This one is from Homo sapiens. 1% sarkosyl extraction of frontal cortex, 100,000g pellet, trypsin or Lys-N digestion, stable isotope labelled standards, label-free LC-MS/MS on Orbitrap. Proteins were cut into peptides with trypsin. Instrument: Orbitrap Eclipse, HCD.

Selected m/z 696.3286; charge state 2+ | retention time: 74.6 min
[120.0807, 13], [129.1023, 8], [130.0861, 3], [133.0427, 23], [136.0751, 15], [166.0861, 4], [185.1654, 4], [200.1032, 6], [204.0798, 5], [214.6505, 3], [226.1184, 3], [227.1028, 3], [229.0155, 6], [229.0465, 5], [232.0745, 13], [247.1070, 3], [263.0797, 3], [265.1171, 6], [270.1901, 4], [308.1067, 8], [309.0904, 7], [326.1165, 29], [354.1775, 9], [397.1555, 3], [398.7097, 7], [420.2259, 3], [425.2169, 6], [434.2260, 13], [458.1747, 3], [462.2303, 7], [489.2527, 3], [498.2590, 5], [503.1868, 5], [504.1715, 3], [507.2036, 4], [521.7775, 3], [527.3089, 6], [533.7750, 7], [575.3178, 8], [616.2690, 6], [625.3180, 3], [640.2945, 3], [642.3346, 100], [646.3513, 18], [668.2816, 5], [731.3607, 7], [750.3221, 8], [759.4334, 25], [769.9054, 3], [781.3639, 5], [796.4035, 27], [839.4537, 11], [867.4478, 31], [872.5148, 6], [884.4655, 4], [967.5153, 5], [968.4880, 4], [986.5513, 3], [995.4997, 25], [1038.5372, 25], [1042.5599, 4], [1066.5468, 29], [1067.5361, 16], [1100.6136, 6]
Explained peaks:
120.0807,imm(F)
133.0427,imm(C(cam))
166.0861,y1
200.1032,int. AQ
204.0798,int. AC(cam)-CO
226.1184,int. PGA
232.0745,int. AC(cam)
270.1901,b2
308.1067,y2-H2O
326.1165,y2
354.1775,int. PGAQ
397.1555,y3
398.7097,b7++
425.2169,b8-H2O++
434.2260,b8++
489.2527,b9-H2O++
498.2590,b9++
507.2036,y4-H2O
527.3089,b4
533.7750,b10++
642.3346,b5
750.3221,y7
796.4035,b7
839.4537,a8
867.4478,b8
967.5153,a9
995.4997,b9
1066.5468,b10
First choice: RLWADPGAQAC(cam)F [firm, 99%]
Molecular formula: C62H90N18O17S; Calculated monoisotopic mass: 1390.6452 Da; Precursor mass error: -1.8 ppm; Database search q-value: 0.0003; Protein match: Guanine nucleotide-binding protein G(z) subunit alpha (GNAZ, P19086); Residues: 130-141; Measured neutral mass: 1390.643 Da; Cleavage: one end was not made by the enzyme